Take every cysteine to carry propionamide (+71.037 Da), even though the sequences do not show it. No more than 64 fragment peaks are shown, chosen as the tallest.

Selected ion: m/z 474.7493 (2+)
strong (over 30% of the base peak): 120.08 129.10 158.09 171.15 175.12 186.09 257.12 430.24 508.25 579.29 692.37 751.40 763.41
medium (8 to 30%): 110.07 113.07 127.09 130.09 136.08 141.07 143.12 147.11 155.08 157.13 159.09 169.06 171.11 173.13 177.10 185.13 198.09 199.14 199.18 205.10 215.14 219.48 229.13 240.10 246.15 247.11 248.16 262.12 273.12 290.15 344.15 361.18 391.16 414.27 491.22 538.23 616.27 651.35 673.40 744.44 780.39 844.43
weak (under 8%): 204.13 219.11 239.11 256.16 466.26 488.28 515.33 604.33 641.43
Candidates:
1. NAALAFADR (prob. 99%)
Formula: C41H65N13O13; Calculated mass: 947.4825 Da; Mass error: +1.7 ppm; Intensity explained: 56%; Cleavages seen: 7 of 8; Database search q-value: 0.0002; Precursor neutral mass: 947.484 Da
Assigned peaks:
120.08,imm. F
157.13,internal AL-CO
158.09,a2
169.06,b2-NH3
175.12,y1
185.13,internal AL
186.09,b2
219.11,internal AF
229.13,a3
239.11,b3-H2O
240.10,b3-NH3
256.16,internal AAL
257.12,b3
273.12,y2-NH3
290.15,y2
344.15,y3-NH3
361.18,y3
491.22,y4-NH3
508.25,y4
579.29,y5
692.37,y6
763.41,y7

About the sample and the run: Digested with trypsin. Mass spectrometer: Q Exactive.